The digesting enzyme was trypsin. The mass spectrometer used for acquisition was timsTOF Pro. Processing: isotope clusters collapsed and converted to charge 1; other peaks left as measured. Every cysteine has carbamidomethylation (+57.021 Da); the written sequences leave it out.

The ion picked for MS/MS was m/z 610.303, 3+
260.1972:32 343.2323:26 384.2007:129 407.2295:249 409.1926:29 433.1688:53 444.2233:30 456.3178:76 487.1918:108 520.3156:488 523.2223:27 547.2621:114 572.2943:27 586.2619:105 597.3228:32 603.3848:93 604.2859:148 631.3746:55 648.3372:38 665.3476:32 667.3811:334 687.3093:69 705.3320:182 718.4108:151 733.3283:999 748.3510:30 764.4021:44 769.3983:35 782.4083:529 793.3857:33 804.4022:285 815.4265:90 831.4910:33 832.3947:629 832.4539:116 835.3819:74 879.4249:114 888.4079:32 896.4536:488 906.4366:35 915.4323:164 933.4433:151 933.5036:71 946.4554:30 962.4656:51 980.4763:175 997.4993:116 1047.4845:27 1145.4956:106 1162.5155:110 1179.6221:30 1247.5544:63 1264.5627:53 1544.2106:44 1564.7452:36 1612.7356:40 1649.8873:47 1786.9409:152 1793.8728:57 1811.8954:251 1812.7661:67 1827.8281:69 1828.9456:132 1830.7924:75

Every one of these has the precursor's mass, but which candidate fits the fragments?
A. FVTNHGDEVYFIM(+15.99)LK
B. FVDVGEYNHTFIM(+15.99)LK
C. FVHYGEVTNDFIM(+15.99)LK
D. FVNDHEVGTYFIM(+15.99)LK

FVHYGEVTNDFIM(+15.99)LK (C). Looking at matched b and y ions, we get 5 for A, 5 for B, 15 for C and 5 for D.

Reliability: 0.99
Ion assignments: 733.3283 b6, 832.3947 b7, 782.4083 y6, 896.4536 y7, 520.3156 y4, 667.3811 y5, 804.4022 a7, 407.2295 y3, 705.3320 a6, 980.4763 y8-NH3, 915.4323 b8-H2O, 718.4108 y6-CH4SO, 933.4433 b8, 604.2859 b5, 384.2007 b3, 997.4993 y8, 832.4539 y7-CH4SO, 547.2621 b4, 879.4249 y7-NH3, 1162.5155 b10, 487.1918 int(HYGE), 1145.4956 b10-NH3, 603.3848 y5-CH4SO, 456.3178 y4-CH4SO, 933.5036 y8-CH4SO, 764.4021 y6-H2O, 1564.7452 y13-H2O, 260.1972 y2, 523.2223 int(DFIM(+15.99)), 1047.4845 b9, 343.2323 y3-CH4SO